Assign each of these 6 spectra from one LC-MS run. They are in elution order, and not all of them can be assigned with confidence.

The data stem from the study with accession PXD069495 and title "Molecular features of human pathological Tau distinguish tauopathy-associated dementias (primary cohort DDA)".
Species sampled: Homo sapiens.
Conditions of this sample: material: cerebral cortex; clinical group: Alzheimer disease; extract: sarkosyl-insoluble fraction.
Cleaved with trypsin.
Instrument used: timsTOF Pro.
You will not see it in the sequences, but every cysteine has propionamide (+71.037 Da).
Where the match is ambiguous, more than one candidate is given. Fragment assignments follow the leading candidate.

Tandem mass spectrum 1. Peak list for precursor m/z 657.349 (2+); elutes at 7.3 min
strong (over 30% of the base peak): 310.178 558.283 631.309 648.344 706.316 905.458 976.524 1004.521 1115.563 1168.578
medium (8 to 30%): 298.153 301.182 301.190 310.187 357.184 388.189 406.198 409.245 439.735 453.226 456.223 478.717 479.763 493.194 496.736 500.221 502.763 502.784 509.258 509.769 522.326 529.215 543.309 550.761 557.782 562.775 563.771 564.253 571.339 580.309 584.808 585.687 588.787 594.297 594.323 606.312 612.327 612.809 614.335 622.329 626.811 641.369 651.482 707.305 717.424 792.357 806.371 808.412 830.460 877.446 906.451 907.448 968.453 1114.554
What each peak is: none
First choice: no confident match

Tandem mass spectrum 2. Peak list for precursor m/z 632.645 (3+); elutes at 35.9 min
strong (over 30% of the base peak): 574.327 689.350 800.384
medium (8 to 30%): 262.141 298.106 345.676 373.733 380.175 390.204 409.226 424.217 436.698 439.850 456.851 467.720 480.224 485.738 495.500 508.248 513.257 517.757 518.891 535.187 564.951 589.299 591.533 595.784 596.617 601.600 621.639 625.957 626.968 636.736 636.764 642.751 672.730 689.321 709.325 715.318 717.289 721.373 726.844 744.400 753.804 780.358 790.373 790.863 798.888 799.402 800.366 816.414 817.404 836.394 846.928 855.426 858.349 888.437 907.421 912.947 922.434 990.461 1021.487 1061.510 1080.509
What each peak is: 262.141: y2, 390.204: y3, 480.224: internal NHLD, 574.327: y5, 595.784: b11-NH3^2, 626.968: precursor-NH3^3, 689.350: y6, 790.373: y14-NH3^2, 798.888: y14^2, 799.402: y7-H2O, 800.384: y7-NH3, 817.404: y7, 846.928: y15-NH3^2, 855.426: y15^2, 888.437: y8, 907.421: b8, 912.947: y16^2, 990.461: b9-H2O, 1061.510: b10-H2O
First choice: ADLQNHLDTAQN(deam)ALQDK
Conf.: 0.95

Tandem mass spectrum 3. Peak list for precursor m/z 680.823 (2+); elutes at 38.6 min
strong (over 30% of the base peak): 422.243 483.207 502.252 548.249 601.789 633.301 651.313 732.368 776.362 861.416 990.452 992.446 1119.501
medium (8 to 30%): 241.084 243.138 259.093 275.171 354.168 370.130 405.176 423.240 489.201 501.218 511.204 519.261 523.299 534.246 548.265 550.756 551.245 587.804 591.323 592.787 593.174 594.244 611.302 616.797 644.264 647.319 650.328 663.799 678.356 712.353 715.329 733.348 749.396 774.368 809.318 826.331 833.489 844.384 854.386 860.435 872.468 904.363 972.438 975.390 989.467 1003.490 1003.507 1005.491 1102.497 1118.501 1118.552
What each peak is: 243.138: b2, 275.171: y2, 354.168: b3-H2O, 422.243: y3, 483.207: b4-H2O, 501.218: b4, 519.261: y4-NH3, 550.756: y9-H2O^2, 551.245: y9-NH3^2, 594.244: b5-H2O, 633.301: y5-NH3, 650.328: y5, 732.368: y6-NH3, 749.396: y6, 860.435: y7, 972.438: y8-NH3, 989.467: y8, 1118.501: y9
First choice: ELEEE(-h2o)VNNFQK
Conf.: 0.90

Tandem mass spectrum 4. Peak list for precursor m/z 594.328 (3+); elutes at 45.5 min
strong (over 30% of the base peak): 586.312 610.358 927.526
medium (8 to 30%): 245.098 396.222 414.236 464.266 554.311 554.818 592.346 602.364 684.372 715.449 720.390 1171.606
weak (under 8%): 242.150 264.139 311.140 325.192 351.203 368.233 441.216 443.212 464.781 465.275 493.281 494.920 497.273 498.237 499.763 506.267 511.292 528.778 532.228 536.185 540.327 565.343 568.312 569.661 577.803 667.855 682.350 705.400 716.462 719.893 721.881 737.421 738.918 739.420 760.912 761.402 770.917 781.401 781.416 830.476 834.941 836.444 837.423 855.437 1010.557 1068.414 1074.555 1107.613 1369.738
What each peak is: 242.150: b2, 245.098: internal PM(ox), 325.192: b3-H2O, 396.222: b4-H2O, 414.236: b4, 441.216: internal PVPM(ox), 464.266: y7^2, 493.281: b5-H2O, 511.292: b5, 528.778: y8-H2O^2, 554.311: y9-CH4SO^2, 554.818: y9-CH4SO^2 13C, 568.312: internal PDLK(gg), 577.803: y9-NH3^2, 586.312: y9^2, 592.346: b6-H2O, 602.364: y4, 610.358: b6, 682.350: internal PDLK(gg)N, 684.372: y11^2, 715.449: y5, 719.893: y12^2, 761.402: y13-H2O^2, 830.476: y6, 836.444: b8-H2O, 837.423: b8-NH3, 927.526: y7, 1074.555: y8, 1107.613: y9-CH4SO, 1171.606: y9
First choice: LQTAPVPM(ox)PDLK(gg)NVK
Conf.: 0.80

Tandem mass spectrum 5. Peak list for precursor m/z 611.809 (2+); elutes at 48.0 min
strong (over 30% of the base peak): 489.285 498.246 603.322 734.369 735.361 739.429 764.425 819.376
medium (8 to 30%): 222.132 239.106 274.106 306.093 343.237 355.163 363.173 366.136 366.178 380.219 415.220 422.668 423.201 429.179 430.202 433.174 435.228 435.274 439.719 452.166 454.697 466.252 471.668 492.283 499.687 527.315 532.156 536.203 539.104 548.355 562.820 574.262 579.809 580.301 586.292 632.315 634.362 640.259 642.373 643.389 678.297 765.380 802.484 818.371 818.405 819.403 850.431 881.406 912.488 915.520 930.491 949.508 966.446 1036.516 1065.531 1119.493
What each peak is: 274.106: b3, 435.274: y3, 466.252: y8-H2O^2, 548.355: y4, 764.425: y6, 949.508: y8
First choice: SADGQDTLFLR
Conf.: 0.55

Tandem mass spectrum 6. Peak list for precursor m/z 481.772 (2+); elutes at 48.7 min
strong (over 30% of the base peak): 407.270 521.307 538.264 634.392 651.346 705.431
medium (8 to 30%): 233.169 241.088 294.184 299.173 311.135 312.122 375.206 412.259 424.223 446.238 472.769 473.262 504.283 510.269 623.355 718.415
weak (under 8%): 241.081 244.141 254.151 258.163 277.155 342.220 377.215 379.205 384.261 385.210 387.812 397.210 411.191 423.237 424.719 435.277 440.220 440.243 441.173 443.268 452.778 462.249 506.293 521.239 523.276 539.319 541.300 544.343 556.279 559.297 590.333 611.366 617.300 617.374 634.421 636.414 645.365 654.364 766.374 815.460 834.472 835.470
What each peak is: 241.081: b2-NH3, 277.155: y2-NH3, 294.184: y2, 299.173: internal ALN, 311.135: b3-H2O, 312.122: b3-NH3, 375.206: internal NLF, 407.270: y3, 412.259: internal ALNL, 424.223: b4-H2O, 472.769: precursor-H2O^2, 473.262: precursor-NH3^2, 504.283: y4-NH3, 521.307: y4, 538.264: b5-H2O, 556.279: b5, 617.374: y5-NH3, 634.392: y5, 651.346: b6-H2O, 705.431: y6, 834.472: y7, 835.470: y7 13C
First choice: QEALNLFK
Conf.: 0.99